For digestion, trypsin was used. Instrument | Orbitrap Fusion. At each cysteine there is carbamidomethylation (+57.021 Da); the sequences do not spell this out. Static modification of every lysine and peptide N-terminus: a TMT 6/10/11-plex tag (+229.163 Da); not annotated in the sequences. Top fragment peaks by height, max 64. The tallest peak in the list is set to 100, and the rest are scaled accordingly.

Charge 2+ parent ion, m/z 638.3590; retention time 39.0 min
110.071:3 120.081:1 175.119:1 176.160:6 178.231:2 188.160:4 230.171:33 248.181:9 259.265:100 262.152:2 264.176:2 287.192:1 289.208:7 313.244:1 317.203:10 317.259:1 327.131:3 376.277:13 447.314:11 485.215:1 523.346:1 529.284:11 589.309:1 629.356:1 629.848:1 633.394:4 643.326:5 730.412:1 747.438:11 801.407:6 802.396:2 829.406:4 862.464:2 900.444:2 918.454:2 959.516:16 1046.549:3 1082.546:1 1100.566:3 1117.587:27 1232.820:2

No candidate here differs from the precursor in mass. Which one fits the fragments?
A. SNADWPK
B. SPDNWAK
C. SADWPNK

It's B: SPDNWAK.

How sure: almost certain, 99%
Peak annotations: y1 +K at 376.277, y2 +A at 447.314, y3 +W at 633.394, y4 +N at 747.438, y5 +D at 862.464, y6 +P at 959.516, b1 +S at 317.203, b3 +PD at 529.284, b4 +N at 643.326, b5 +W at 829.406, b6 +A at 900.444, y4-NH3 at 730.412, a1 at 289.208, a5 at 801.407, precursor-H2O(2+) at 629.356, precursor-NH3(2+) at 629.848, int(PDN) at 327.131, tag ion at 230.171